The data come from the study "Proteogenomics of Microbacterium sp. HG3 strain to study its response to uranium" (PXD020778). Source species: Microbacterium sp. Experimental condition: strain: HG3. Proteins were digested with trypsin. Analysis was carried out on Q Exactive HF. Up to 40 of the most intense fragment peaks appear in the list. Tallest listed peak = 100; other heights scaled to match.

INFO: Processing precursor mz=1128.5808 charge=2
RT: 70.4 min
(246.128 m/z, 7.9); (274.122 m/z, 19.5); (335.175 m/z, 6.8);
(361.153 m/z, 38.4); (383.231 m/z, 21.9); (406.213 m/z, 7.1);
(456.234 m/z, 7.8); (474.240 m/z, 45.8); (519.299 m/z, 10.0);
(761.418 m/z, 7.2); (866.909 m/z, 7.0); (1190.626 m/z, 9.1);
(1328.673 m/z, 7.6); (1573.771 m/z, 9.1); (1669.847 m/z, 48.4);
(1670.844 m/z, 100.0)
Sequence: TVC[+57.0215]LIPSSAHGTNAASAVLAGMK, very likely, 90%
Mass error: +3.0 ppm
Intensity explained: 57%
Bond coverage: 7 of 22
Observed mass: 2255.147 Da
Matched peaks: {"C[+57.0215]L-CO internal": 246.128, "C[+57.0215]L internal": 274.122, "y_3": 335.175, "b_3": 361.153, "y_4": 406.213, "b_4-H2O": 456.234, "b_4": 474.240, "y_5": 519.299, "y_13": 1190.626, "y_18": 1669.847}